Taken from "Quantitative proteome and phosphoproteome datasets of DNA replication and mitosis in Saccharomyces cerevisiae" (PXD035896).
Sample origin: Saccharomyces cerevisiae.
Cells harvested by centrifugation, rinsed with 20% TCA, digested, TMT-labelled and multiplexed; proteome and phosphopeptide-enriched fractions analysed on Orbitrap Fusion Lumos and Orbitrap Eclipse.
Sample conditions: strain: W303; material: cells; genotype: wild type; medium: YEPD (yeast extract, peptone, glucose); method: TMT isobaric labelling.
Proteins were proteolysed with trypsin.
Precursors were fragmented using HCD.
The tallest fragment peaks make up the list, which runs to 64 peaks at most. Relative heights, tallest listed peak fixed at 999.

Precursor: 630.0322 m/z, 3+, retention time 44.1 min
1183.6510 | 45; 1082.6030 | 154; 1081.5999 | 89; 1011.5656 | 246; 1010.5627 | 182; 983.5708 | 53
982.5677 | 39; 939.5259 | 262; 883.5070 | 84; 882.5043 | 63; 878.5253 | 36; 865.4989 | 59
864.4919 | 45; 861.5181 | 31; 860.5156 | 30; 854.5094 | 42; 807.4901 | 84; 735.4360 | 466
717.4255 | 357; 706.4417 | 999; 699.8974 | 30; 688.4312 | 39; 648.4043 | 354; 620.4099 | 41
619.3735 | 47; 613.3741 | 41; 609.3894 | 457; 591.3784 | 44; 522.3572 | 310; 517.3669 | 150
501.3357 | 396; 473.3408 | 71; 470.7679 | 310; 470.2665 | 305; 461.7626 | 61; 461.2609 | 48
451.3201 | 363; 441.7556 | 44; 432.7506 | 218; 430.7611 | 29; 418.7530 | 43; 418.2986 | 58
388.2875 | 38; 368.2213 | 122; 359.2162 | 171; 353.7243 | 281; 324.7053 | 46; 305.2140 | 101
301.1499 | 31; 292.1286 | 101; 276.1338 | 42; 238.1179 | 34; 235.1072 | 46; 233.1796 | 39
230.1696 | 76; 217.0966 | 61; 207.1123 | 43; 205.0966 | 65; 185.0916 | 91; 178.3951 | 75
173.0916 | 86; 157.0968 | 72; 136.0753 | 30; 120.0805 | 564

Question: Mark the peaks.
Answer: 120.0805: F immonium, 157.0968: internal PS-CO, 173.0916: internal AT, 185.0916: internal PS, 205.0966: internal FG, 207.1123: internal FS-CO, 217.0966: internal FS-H2O, 235.1072: internal FS, 276.1338: internal FGA, 292.1286: internal SFG, 301.1499: internal GAAT, 305.2140: whole tag, 353.7243: y4(2+), 430.7611: y6-H2O(2+), 451.3201: y1, 473.3408: a2, 501.3357: b2, 522.3572: y2, 591.3784: y3-H2O, 609.3894: y3, 620.4099: a3, 648.4043: b3, 688.4312: y4-H2O, 706.4417: y4, 717.4255: b4-H2O, 735.4360: b4, 807.4901: y5, 854.5094: a5, 860.5156: y6-H2O, 861.5181: y6-H2O M+1, 864.4919: b5-H2O, 878.5253: y6, 882.5043: b5, 939.5259: b6, 982.5677: a7, 1010.5627: b7, 1081.5999: b8

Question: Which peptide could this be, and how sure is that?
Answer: (tmtpro)-PVFSFGAATPSAK(tmtpro) (near certain, 99%)